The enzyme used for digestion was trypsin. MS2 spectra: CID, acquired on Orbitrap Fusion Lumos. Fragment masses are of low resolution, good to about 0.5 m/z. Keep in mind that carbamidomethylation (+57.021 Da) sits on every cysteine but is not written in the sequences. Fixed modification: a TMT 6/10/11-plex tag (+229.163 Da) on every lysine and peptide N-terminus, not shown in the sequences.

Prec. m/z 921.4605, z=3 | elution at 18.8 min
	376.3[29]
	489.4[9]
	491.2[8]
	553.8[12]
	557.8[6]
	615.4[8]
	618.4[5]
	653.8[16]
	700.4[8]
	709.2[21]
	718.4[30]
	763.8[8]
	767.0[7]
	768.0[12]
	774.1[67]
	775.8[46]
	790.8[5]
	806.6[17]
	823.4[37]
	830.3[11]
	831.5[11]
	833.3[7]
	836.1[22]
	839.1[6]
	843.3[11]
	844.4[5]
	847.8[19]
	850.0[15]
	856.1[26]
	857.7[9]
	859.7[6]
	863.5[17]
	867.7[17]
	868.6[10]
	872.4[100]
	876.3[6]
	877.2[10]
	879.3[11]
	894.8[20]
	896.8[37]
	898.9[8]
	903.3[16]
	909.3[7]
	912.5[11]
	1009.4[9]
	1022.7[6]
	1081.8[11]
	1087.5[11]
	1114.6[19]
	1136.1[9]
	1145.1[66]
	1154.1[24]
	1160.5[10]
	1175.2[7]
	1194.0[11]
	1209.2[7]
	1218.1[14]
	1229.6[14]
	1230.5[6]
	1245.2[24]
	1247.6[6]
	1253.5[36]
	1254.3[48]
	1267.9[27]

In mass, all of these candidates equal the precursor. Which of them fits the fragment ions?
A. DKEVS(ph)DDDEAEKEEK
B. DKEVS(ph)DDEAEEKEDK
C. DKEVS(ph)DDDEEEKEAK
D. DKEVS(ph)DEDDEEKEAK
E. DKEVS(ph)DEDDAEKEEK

DKEVS(ph)DDEAEEKEDK, listed as B.

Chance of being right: 0.99
Fragment annotation:
b14-H3PO4^2 1145.1
y9^2 775.8
y8^2 718.4
y1 376.3
b6-H3PO4 1114.6
y7^2 653.8
b7-H3PO4 1229.6
y5^2 553.8
b14^2 1194.0
b4-H2O 912.5
b13-H3PO4^2 1087.5
y4^2 489.4
b7-H3PO4^2 615.4
y2 491.2
y10^2 833.3
y9-H2O^2 767.0
b6-H3PO4^2 557.8
b7-H3PO4+i 1230.5
y6^2 618.4